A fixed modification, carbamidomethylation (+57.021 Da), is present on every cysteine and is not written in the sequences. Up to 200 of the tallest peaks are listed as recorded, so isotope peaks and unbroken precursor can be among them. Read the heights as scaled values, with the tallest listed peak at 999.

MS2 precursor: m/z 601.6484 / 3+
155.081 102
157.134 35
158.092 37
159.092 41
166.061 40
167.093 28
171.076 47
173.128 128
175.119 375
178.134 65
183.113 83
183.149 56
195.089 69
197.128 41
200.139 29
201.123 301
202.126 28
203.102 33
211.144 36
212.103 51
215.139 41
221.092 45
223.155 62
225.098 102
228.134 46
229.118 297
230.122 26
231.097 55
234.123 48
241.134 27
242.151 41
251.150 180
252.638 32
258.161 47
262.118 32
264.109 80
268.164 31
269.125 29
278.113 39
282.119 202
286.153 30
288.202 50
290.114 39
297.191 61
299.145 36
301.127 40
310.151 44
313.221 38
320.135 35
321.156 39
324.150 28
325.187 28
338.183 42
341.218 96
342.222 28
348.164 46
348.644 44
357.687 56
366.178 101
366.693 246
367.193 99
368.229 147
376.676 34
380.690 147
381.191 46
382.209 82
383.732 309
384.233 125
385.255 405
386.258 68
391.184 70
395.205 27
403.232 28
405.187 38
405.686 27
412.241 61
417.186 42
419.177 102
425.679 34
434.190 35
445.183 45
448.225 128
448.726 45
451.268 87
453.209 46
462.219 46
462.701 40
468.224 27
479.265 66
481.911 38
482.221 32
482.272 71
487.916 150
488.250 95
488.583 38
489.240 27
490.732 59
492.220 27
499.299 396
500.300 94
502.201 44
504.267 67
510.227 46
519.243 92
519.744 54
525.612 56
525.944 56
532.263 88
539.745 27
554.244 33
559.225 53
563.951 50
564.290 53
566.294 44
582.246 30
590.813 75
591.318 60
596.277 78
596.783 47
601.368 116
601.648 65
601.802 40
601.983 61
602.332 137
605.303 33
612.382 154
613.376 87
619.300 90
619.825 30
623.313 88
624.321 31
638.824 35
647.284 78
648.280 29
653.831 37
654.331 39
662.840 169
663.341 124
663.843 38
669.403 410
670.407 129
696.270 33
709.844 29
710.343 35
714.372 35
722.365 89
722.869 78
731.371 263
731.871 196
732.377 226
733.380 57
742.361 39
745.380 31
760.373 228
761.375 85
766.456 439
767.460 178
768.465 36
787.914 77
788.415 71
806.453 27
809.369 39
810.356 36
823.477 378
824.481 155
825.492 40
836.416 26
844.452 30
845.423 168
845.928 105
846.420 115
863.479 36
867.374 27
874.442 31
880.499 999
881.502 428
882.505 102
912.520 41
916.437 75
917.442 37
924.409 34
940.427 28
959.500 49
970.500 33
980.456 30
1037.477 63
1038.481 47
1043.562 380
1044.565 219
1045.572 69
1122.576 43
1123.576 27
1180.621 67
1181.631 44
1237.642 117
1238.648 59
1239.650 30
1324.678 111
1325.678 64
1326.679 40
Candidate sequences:
1. IDLHSGHYGGPGLNPLR [99%]
Formula: C80H123N25O23 | Matched intensity: 76% | Protein: Peptidase, M20/M25/M40 family (SPO2597, Q5LQ96) | Location: 216-232 | Neutral mass: 1801.923 Da
Peak labels: 880.499 -> y9 | 766.456 -> y7 | 881.502 -> y9 iso1 | 669.403 -> y6 | 385.255 -> y3 | 499.299 -> y4 | 1043.562 -> y10 | 823.477 -> y8 | 175.119 -> y1 | 383.732 -> y7^2 | 201.123 -> a2 | 229.118 -> b2 | 731.371 -> y14^2 | 760.373 -> b7 | 732.377 -> a7 | 1044.565 -> y10 iso1 | 282.119 -> int HSG | 731.871 -> y14^2 iso1 | 251.150 -> int LH | 767.460 -> y7 iso1 | 662.840 -> y13^2 | 845.423 -> y16^2 | 824.481 -> y8 iso1 | 612.382 -> y5 | 487.916 -> y14^3 | 380.690 -> b7^2 | 368.229 -> y3-NH3 | 670.407 -> y6 iso1 | 384.233 -> y7^2 iso1 | 663.341 -> y13^2 iso1 | 1237.642 -> y12 | 1324.678 -> y13 | 845.928 -> y16^2 iso1 | 419.177 -> int HSGH | 882.505 -> y9 iso2 | 225.098 -> int HS | 155.081 -> int GP | 366.178 -> int DLH | 488.250 -> y14^3 iso1 | 500.300 -> y4 iso1 | 519.243 -> b10^2 | 722.365 -> y14-H2O^2 | 623.313 -> b6 | 451.268 -> a4 | 761.375 -> b7 iso1 | 382.209 -> int PGLN | 264.109 -> int HSG-H2O | 596.277 -> b12^2 | 722.869 -> y14-H2O^2 iso1 | 787.914 -> y15^2 | 590.813 -> y11^2 | 482.272 -> y4-NH3 | 788.415 -> y15^2 iso1 | 195.089 -> int GH | 1045.572 -> y10 iso2 | 386.258 -> y3 iso1 | 1180.621 -> y11 | 479.265 -> b4 | 601.648 -> precursor^3 | 1325.678 -> y13 iso1 | 1037.477 -> b10 | 223.155 -> int LH-CO | 412.241 -> y8^2 | 601.983 -> precursor^3 iso1 | 591.318 -> y11^2 iso1 | 1238.648 -> y12 iso1 | 490.732 -> b9^2 | 733.380 -> a7 iso1 | 525.944 -> y15^3 iso1 | 183.149 -> int PL-CO | 525.612 -> y15^3 | 519.744 -> b10^2 iso1 | 564.290 -> y16^3 iso1 | 212.103 -> int NP | 288.202 -> y2 | 563.951 -> y16^3 | 1038.481 -> b10 iso1 | 596.783 -> b12^2 iso1 | 453.209 -> int DLHS | 462.219 -> b8^2 | 228.134 -> int LN | 381.191 -> b7^2 iso1 | 221.092 -> int YG | 445.183 -> int SGHY | 566.294 -> b5 | 1181.631 -> y11 iso1 | 338.183 -> int LHS | 1326.679 -> y13 iso2 | 301.127 -> int HY | 825.492 -> y8 iso2 | 654.331 -> y13-NH3^2 | 742.361 -> b7-H2O | 278.113 -> int YGG | 488.583 -> y14^3 iso2 | 663.843 -> y13^2 iso2 | 653.831 -> y13-H2O^2 | 158.092 -> y1-NH3 | 211.144 -> int PL | 863.479 -> y9-NH3 | 768.465 -> y7 iso2 | 710.343 -> b14^2 iso1 | 605.303 -> b6-H2O | 268.164 -> int PGL | 624.321 -> b6 iso1 | 1239.650 -> y12 iso2 | 980.456 -> b9 | 709.844 -> b14^2 | 200.139 -> int LN-CO | 269.125 -> int GGPG | 202.126 -> a2 iso1 | 325.187 -> int LNP | 167.093 -> int GH-CO | 395.205 -> int LHSG | 806.453 -> y8-NH3 | 230.122 -> b2 iso1 | 836.416 -> y16-H2O^2

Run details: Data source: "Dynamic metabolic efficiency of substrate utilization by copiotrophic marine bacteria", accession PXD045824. Organisms in this study: Alteromonas macleodii and Ruegeria pomeroyi DSS-3. Conditions of this sample: strain: DSS-3; material: cells; medium: glucose + acetate. Digest: trypsin. These spectra were measured on Orbitrap Fusion.